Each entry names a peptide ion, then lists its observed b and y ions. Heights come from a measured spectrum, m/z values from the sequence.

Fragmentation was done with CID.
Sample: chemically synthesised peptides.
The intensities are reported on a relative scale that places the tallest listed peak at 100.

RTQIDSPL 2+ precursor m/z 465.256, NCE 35
(229.1547 80) "y2", (258.1561 3) "b2"
(316.1867 23) "y3", (351.1825 3) "b6^2+"
(386.2146 15) "b3", (399.7089 24) "b7^2+"
(431.2137 12) "y4", (499.2987 26) "b4"
(544.2977 5) "y5", (614.3256 27) "b5"
(672.3563 16) "y6", (701.3577 100) "b6"

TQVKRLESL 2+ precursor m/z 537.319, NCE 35
(219.1339 11) "y2", (230.1135 63) "b2"
(329.1819 13) "b3", (348.1765 1) "y3"
(363.7347 2) "b6^2+", (373.2320 1) "y6^2+"
(422.7662 28) "y7^2+", (428.2560 49) "b7^2+"
(457.2769 3) "b4", (461.2606 2) "y4"
(471.7720 30) "b8^2+", (486.7955 5) "y8^2+"
(613.3780 11) "b5", (617.3617 35) "y5"
(726.4621 9) "b6", (745.4567 65) "y6"
(844.5251 100) "y7", (855.5047 14) "b7"

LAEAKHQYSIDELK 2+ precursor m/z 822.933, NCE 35
(260.1969 6) "y2", (314.1711 7) "b3"
(385.2082 23) "b4", (389.2395 9) "y3"
(471.2456 1) "b8^2+", (498.2558 1) "y8^2+"
(504.2664 11) "y4", (513.3031 9) "b5"
(514.7616 6) "b9^2+", (566.7853 12) "y9^2+"
(571.3036 2) "b10^2+", (617.3505 6) "y5"
(628.8171 5) "b11^2+", (630.8328 12) "y10^2+"
(650.3621 4) "b6", (666.3513 33) "y11^2+"
(693.3384 18) "b12^2+", (704.3825 18) "y6"
(730.8726 10) "y12^2+", (749.8804 30) "b13^2+"
(766.3912 21) "y13^2+", (778.4206 15) "b7"
(867.4458 24) "y7", (941.4839 15) "b8"
(995.5044 21) "y8", (1028.5160 6) "b9"
(1132.5634 100) "y9", (1141.6000 12) "b10"
(1256.6270 25) "b11", (1260.6583 7) "y10"
(1331.6954 4) "y11", (1385.6696 14) "b12"
(1498.7537 4) "b13"

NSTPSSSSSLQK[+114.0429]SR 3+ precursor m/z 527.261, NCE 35
(202.0822 7) "b2", (262.1510 2) "y2"
(303.1299 3) "b3", (373.2194 2) "y5^2+"
(416.7354 1) "y6^2+", (460.2514 4) "y7^2+"
(504.2889 5) "y3", (590.7994 1) "y10^2+"
(632.3475 5) "y4", (639.3259 100) "y11^2+"
(689.8497 24) "y12^2+", (733.3657 2) "y13^2+"

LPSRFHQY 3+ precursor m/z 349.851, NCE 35
(310.1397 1) "y2", (369.7059 3) "b6^2+"
(419.2037 8) "y6^2+", (433.7352 3) "b7^2+"
(447.1987 2) "y3", (467.7301 100) "y7^2+"

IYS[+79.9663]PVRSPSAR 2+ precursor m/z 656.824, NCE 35
(277.1547 1) "b2", (337.1906 3) "y6^2+"
(430.2408 15) "y4", (435.2512 100) "y8^2+"
(442.2073 1) "b7^2+", (444.1530 2) "b3"
(517.2729 25) "y5", (518.7504 23) "y9^2+"
(541.2058 3) "b4", (600.2820 6) "y10^2+"
(640.2742 4) "b5", (673.3740 5) "y6"
(796.3753 13) "b6", (869.4952 2) "y8"
(883.4073 5) "b7", (1036.4935 2) "y9"
(1138.5293 3) "b10"

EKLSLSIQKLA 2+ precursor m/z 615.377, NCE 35
(203.1390 4) "y2", (258.1448 6) "b2"
(286.6920 1) "y5^2+", (329.6921 4) "b6^2+"
(330.2080 1) "y6^2+", (331.2340 13) "y3"
(371.2289 17) "b3", (386.7500 2) "y7^2+"
(430.2660 2) "y8^2+", (450.2635 4) "b8^2+"
(458.2609 9) "b4", (459.2926 12) "y4"
(486.8080 4) "y9^2+", (514.3110 15) "b9^2+"
(550.8555 12) "y10^2+", (570.8530 100) "b10^2+"
(571.3450 60) "b5", (572.3766 19) "y5"
(658.3770 4) "b6", (659.4086 28) "y6"
(771.4611 10) "b7", (772.4927 16) "y7"
(859.5247 32) "y8", (899.5197 17) "b8"
(972.6088 35) "y9", (1027.6146 18) "b9"